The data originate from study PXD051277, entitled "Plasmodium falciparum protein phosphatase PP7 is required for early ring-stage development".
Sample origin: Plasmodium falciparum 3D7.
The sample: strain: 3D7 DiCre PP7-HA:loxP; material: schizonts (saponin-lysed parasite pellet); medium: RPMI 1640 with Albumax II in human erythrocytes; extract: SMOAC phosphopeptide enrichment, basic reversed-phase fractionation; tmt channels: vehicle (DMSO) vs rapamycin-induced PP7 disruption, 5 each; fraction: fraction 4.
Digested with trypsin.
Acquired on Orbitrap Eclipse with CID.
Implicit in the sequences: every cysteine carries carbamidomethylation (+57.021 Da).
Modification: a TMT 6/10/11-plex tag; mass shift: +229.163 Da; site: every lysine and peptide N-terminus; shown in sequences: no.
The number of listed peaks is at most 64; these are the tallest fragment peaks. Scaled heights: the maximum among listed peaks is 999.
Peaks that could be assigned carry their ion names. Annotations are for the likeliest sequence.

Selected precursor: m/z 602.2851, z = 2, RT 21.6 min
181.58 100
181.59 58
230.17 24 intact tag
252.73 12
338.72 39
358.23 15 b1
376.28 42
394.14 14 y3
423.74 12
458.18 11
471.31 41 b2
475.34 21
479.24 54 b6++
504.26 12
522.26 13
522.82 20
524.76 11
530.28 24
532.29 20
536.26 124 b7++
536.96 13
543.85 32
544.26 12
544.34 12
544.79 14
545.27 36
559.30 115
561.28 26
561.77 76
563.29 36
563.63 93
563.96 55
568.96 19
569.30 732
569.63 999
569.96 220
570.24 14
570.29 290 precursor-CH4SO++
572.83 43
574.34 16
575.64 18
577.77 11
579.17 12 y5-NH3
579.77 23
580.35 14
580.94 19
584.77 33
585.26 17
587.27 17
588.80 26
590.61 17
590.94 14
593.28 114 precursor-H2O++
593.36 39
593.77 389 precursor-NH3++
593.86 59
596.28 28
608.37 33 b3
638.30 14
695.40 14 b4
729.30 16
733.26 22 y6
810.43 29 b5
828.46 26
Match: QIHSDM(ox)NN
Confidence: high, 99%
Alternatives: none
Modifications: oxidation on M6 | Monoisotopic mass: 1202.5553 Da | Precursor mass error: +0.3 ppm | Matched intensity: 26% | Bonds covered: 7 of 7 | Species: Plasmodium falciparum | Measured neutral mass: 1202.556 Da | Order taken from the database: none